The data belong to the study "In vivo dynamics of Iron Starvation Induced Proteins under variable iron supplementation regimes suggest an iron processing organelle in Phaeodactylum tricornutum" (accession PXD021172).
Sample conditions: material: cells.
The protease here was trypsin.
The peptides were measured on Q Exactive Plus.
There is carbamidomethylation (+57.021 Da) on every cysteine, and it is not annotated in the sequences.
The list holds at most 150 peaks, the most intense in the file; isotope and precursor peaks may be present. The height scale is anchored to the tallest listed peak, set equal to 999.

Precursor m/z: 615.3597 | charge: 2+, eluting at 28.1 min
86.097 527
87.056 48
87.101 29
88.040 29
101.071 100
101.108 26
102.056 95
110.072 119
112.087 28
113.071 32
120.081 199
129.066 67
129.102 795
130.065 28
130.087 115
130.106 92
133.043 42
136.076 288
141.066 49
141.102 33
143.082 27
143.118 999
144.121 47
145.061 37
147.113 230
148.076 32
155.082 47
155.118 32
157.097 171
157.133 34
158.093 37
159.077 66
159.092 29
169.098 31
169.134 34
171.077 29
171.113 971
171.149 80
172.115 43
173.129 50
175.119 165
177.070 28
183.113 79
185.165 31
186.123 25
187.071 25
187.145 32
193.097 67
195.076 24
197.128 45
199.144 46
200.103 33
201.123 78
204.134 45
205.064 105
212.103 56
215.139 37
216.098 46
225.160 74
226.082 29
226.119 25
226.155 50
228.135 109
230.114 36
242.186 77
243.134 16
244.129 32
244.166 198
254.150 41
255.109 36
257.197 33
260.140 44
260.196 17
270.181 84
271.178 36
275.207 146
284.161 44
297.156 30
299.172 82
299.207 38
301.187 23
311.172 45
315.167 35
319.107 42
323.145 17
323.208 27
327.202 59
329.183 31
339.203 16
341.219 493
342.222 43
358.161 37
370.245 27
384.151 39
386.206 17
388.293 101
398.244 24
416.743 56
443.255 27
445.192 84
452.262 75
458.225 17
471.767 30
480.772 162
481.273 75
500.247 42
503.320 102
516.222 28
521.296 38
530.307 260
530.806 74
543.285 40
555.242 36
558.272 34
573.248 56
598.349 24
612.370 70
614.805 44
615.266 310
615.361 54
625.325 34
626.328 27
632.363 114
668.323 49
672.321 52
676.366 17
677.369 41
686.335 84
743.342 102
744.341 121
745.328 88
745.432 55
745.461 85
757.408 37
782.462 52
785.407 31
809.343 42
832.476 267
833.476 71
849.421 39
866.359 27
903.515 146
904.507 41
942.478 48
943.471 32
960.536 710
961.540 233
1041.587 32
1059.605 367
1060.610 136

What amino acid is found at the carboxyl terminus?
The residue is lysine (K).

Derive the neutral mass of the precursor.
The neutral mass is 1228.705 Da, from (m/z − 1.00728) × 2.

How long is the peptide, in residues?
Residues: 12.

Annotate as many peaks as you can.
imm L/I at 86.10; imm L/I isotope at 87.10; imm D at 88.04; internal GA-CO at 101.07; imm K at 101.11; imm E at 102.06; internal GA at 129.07; y1-H2O+ at 129.10; y1-NH3+ at 130.09; y1-H2O+ isotope at 130.11; internal AS-H2O at 141.07; a2+ at 143.12; a2+ isotope at 144.12; y1+ at 147.11; internal VG at 157.10; internal AS at 159.08; b2+ at 171.11; internal VV-CO at 171.15; b2+ isotope at 172.12; internal SL-CO at 173.13; internal SL-H2O at 183.11; internal VV at 199.14; internal SL at 201.12; internal LE-CO at 215.14; internal GAS at 216.10; internal VGA at 228.14; a3+ at 242.19; internal LE at 243.13; y2-H2O+ at 257.20; b3+ at 270.18; y2+ at 275.21; a4+ at 299.21; internal VGAS at 315.17; b4+ at 327.20; internal GASL at 329.18; internal LED at 358.16; a5+ at 370.25; y3+ at 388.29; b5+ at 398.24; y7++ at 416.74; y8-H2O++ at 443.26; internal SLED at 445.19; y8++ at 452.26; y9-H2O++ at 471.77; y9++ at 480.77; y9++ isotope at 481.27; y4+ at 503.32; y10-H2O++ at 521.30; y10++ at 530.31; y10++ isotope at 530.81; precursor++ at 615.36; y5+ at 632.36; y7+ at 832.48; y7+ isotope at 833.48; y8+ at 903.52; y9+ at 960.54; y9+ isotope at 961.54; y10-H2O+ at 1041.59; y10+ at 1059.61; y10+ isotope at 1060.61

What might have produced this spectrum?
AVVGASLEDIKK, probability 99%

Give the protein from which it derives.
Large ribosomal subunit protein eL24-related N-terminal domain-containing protein (PHATRDRAFT_19152, B7FUP5), residues 83 to 94.

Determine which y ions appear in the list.
y1, y2, y3, y4, y5, y7, y8, y9 and y10.

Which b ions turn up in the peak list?
b2, b3, b4 and b5.